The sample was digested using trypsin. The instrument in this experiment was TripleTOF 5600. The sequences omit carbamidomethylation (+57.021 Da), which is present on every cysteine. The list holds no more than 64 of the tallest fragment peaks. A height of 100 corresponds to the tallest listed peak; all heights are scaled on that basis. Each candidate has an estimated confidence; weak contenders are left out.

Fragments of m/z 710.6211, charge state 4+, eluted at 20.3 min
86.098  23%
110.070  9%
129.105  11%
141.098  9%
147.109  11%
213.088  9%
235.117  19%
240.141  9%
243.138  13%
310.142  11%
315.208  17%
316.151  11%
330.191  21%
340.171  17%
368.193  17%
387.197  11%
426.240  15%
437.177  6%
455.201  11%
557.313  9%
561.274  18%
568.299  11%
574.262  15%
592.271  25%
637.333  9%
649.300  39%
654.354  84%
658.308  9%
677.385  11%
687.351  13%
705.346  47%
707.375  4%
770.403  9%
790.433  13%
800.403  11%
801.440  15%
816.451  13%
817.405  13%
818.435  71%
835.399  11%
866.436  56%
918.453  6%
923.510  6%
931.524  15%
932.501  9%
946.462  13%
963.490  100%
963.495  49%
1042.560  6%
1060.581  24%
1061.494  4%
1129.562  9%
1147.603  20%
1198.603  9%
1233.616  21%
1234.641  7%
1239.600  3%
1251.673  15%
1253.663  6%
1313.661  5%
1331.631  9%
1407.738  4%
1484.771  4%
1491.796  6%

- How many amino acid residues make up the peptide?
  Length: 26 residues.

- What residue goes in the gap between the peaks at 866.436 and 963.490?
  The separation is 97.054, consistent with proline (P) at residue mass 97.053.

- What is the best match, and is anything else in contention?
  HPIEDLIIESSKFPAAQPPDPNQPAK (0.99)

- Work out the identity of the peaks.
  - 315.208: y3
- 557.313: y5
- 654.354: y6
- 866.436: y8
- 963.490: y9
- 1233.616: y12
- 235.117: b2
- 592.271: b5
- 705.346: b6
- 818.435: b7
- 931.524: b8
- 1060.581: b9
- 1147.603: b10
- 1234.641: b11
- 426.240: y4-NH3
- 637.333: y6-NH3
- 946.462: y9-NH3
- 1313.661: y13-NH3
- 330.191: b3-H2O
- 574.262: b5-H2O
- 687.351: b6-H2O
- 1042.560: b9-H2O
- 1491.796: b13-H2O
- 213.088: int PD
- 310.142: int PPD
- 368.193: int PAAQ
- 568.299: int PIEDL
- 86.098: immonium L/I
- 110.070: immonium H